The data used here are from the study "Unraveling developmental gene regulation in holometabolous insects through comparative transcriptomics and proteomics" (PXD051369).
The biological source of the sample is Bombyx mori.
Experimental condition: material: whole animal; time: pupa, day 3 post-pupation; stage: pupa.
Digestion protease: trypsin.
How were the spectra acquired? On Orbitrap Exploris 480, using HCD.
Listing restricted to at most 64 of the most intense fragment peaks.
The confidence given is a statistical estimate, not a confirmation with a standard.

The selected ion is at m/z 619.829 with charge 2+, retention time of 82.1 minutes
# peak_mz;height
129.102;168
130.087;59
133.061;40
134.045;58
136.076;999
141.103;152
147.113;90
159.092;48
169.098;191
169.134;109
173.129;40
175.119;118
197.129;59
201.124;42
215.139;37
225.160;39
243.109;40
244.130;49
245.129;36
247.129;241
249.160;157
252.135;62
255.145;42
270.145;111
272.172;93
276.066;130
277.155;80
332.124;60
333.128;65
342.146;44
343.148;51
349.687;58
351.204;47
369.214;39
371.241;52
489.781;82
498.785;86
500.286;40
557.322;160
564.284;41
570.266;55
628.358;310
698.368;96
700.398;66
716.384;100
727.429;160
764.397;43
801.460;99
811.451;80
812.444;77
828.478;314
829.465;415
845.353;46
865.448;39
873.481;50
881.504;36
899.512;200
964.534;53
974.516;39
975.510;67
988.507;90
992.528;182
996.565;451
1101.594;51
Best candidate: KLNQMTLYLD
Assignment confidence: 90%
Mods: none
Chemical formula: C55H91N13O17S
Calculated mass: 1237.6377 Da
Share of listed intensity explained: 35%
Protein match: Uncharacterized protein (A0A8R2AKT2)
Protein positions: 203-212
Neutral mass: 1237.643 Da
Residues the ladder does not order: K1-T6
Interpreted peaks: 136.076 Y immonium, 829.465 b7, 247.129 y2, 992.528 b8, 716.384 b6, 698.368 b6-H2O, 811.451 b7-H2O, 812.444 b7-NH3, 975.510 b8-NH3, 134.045 y1, 349.687 b6-H2O^2, 964.534 a8, 225.160 b2-NH3, 974.516 b8-H2O